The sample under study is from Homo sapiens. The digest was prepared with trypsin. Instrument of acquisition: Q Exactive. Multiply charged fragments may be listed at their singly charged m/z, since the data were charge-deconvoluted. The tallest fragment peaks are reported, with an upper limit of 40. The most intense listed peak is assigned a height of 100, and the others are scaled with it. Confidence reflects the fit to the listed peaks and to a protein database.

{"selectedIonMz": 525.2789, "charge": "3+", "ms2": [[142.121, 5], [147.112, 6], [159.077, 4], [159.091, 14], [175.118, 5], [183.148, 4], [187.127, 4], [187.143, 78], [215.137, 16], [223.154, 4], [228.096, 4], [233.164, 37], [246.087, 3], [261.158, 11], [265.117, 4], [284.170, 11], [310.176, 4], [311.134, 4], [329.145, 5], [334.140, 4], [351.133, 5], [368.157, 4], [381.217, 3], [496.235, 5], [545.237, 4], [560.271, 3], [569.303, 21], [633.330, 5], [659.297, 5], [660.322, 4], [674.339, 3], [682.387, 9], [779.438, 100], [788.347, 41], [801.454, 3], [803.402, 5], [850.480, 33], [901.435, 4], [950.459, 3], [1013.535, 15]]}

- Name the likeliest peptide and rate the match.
  #1 TITGSTYAPIGEVHK: 99%

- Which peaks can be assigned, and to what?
  147.112 is y1, 284.170 is y2, 569.303 is y5, 682.387 is y6, 779.438 is y7, 850.480 is y8, 1013.535 is y9, 215.137 is b2, 381.217 is y7-H2O++, 187.143 is a2, 159.077 is int(TG), 265.117 is int(TY), 633.330 is int(PIGEVH)

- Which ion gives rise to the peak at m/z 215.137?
  The ion at m/z 215.137 is b2, corresponding to the first 2 residues (TI), charge 1+.